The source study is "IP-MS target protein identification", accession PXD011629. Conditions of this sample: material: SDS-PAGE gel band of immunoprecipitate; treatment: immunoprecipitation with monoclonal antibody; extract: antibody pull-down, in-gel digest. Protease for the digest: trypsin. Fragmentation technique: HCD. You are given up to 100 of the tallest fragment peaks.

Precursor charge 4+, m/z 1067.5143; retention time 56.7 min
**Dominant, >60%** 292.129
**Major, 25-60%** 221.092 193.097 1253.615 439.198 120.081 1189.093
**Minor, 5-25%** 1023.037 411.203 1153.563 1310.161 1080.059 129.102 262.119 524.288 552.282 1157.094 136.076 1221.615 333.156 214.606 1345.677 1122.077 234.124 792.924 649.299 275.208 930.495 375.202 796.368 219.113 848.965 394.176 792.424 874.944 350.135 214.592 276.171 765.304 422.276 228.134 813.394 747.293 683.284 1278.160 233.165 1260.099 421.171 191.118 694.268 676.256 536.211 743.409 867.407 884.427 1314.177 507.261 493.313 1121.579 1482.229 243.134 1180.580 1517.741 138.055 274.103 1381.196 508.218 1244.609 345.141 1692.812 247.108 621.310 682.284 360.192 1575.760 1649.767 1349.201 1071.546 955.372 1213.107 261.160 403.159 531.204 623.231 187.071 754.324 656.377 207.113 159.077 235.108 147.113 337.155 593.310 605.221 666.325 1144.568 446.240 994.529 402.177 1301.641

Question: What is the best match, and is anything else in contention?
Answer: GYAFINFASFDASDAAIEAM(ox)NGQYLC(cam)NRPITVSYAFKK - confident, 99%

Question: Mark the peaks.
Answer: 292.13 is b3, 221.09 is b2, 193.10 is a2, 1253.62 is y21(2+), 439.20 is b4, 120.08 is imm(F), 1189.09 is y20(2+), 1023.04 is y17(2+), 411.20 is a4, 1310.16 is y22(2+), 1080.06 is y18(2+), 129.10 is y1-H2O, 262.12 is internal NF, 524.29 is a5, 552.28 is b5, 1157.09 is y20-CH4SO(2+), 136.08 is imm(Y), 1221.62 is y21-CH4SO(2+), 333.16 is internal NFA, 1345.68 is y23(2+), 234.12 is internal NF-CO, 792.92 is y13(2+) isotope, 649.30 is b6-NH3, 275.21 is y2, 930.50 is y15(2+), 375.20 is internal FIN, 796.37 is b7-NH3, 219.11 is internal AF, 848.97 is y14(2+), 792.42 is y13(2+), 350.14 is internal SFD, 276.17 is internal FK, 422.28 is y3, 228.13 is internal IN, 813.39 is b7, 1278.16 is y22-CH4SO(2+), 233.17 is internal FI-CO, 421.17 is internal ASFD, 191.12 is internal AF-CO, 743.41 is y6, 867.41 is b8-NH3, 884.43 is b8, 493.31 is y4, 1482.23 is y26(2+), 243.13 is internal IE, 1180.58 is y20-NH3(2+), 1517.74 is y27(2+), 274.10 is internal DAS, 1381.20 is y24(2+), 1244.61 is y21-H2O(2+), 345.14 is internal ASDA, 1349.20 is y24-CH4SO(2+), 1071.55 is y18-NH3(2+), 261.16 is internal FI, 187.07 is internal DA, 656.38 is y5, 207.11 is internal YA-CO, 159.08 is internal AS, 235.11 is internal YA, 147.11 is y1, 666.33 is b6, 1144.57 is y19-H2O(2+), 446.24 is internal AFIN, 994.53 is y16(2+), 1301.64 is y22-NH3(2+)

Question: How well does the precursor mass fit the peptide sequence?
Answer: +2.1 ppm, based on a calculated m/z of 1067.5120.

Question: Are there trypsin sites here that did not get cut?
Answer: Yes; the enzyme missed 1, after K37.